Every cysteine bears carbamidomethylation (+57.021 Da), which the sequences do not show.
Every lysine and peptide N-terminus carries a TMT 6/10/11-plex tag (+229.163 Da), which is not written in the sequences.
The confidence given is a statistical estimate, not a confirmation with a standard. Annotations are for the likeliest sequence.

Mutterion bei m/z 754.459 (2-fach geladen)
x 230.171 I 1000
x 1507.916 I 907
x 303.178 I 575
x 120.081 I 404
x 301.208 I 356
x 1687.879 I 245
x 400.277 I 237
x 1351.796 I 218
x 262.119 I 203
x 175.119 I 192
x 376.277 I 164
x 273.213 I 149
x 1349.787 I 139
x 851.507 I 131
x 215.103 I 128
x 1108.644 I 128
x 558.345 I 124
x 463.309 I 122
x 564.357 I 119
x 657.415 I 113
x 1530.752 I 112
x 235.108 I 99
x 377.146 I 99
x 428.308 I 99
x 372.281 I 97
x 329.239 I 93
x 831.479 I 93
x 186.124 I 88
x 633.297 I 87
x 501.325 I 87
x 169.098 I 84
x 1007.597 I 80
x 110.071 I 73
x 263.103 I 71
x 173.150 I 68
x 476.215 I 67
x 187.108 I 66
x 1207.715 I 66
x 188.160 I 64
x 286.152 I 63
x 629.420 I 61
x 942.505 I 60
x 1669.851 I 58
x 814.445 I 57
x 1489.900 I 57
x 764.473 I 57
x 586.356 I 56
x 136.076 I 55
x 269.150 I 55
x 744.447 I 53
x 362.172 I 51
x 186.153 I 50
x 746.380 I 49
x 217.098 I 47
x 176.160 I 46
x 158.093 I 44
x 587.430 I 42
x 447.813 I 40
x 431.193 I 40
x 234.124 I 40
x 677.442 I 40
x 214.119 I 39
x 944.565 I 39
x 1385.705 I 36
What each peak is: 230.171: tag ion, 273.213: a1, 301.208: b1, 372.281: a2, 376.277: y1, 400.277: b2, 463.309: y2, 501.325: b3, 558.345: b4, 564.357: y3, 629.420: a5, 657.415: b5, 677.442: y4, 744.447: b6, 764.473: y5, 831.479: b7, 851.507: y6, 944.565: b8, 1007.597: y8, 1108.644: y9, 1207.715: y10, 1507.916: precursor
Proposed sequence: AVTGVSSLTSK - 99%
Modifications: only the fixed ones
Formula: C60[13C]8H120N14[15N]2O21
Theoretical neutral mass: 1506.9023 Da
Intensity explained: 50%
Cleavages seen: 10 of 10
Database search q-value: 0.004
Protein's organism: Homo sapiens
Measured neutral mass: 1506.903 Da
Residues whose order the peaks leave open: none

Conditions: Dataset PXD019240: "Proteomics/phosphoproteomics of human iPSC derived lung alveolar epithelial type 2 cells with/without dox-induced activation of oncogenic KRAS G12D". Organism of origin: Homo sapiens. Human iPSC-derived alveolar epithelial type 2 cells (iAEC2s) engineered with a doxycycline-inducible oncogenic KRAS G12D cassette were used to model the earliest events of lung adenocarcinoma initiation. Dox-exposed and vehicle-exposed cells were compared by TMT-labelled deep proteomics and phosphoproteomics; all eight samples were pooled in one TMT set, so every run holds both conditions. Sample details: strain: iPSC line with NKX2-1 GFP and SFTPC tdTomato reporters; material: iPSC-derived alveolar epithelial type 2 cells; genotype: doxycycline-inducible KRAS G12D in AAVS1; extract: whole proteome; tmt mix: doxycycline vs vehicle. The peptides result from digestion with trypsin. Mass spectrometer used: Q Exactive HF-X. Fragment peaks have been charge-reduced to 1+ wherever their charge could be determined.